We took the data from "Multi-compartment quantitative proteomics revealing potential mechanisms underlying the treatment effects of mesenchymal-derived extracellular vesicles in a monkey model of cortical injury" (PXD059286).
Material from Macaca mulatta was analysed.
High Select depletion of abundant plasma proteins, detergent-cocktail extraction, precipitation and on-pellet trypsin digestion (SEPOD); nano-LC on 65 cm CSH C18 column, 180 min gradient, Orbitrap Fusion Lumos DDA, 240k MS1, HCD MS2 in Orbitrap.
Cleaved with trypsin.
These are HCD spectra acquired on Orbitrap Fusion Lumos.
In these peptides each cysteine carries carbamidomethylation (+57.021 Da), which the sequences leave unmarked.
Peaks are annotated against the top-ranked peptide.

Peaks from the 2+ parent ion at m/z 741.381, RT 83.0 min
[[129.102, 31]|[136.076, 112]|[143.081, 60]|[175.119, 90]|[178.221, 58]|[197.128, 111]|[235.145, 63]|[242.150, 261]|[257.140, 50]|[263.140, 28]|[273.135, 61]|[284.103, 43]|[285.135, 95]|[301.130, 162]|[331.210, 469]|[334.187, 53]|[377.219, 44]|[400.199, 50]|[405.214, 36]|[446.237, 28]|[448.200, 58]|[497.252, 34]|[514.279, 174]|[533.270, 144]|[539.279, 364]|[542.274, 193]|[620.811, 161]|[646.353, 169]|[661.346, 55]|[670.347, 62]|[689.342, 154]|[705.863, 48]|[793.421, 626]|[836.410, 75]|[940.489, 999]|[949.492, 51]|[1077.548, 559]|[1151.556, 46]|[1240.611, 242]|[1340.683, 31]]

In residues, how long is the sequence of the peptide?
The peptide is 13 residues long.

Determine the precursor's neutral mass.
1480.747 Da; that is (m/z − 1.00728) times 2.

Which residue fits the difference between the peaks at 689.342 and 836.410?
For a gap of 147.068, the match is phenylalanine (F), with residue mass 147.068.

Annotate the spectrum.
175.119,y1+ +R
331.210,y3+ +GV
446.237,y4+ +D
533.270,y5+ +S
646.353,y6+ +I
793.421,y7+ +F
940.489,y8+ +F
1077.548,y9+ +H
539.279,y9++
1240.611,y10+ +Y
620.811,y10++
670.347,y11++ +V
705.863,y12++ +A
143.081,b2+ +AA
242.150,b3+ +V
405.214,b4+ +Y
542.274,b5+ +H
689.342,b6+ +F
836.410,b7+ +F
949.492,b8+ +I
1151.556,b10+ +SD
377.219,a4+
514.279,a5+
661.346,a6+
235.145,int. VY-CO
257.140,int. HF-CO
263.140,int. VY
273.135,int. YH-CO
285.135,int. HF
301.130,int. YH
400.199,int. VYH
448.200,int. YHF
136.076,imm Y

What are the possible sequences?
#1 AAVYHFFISDGVR	99%

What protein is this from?
Complement C3 (C3, H9EXI6), residues 914 to 926; it is shared, with other genes numbering 1.

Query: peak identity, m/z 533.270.
m/z 533.270 is identified as y5+, representing the last 5 residues (SDGVR), charge 1+.

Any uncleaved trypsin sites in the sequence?
No missed sites.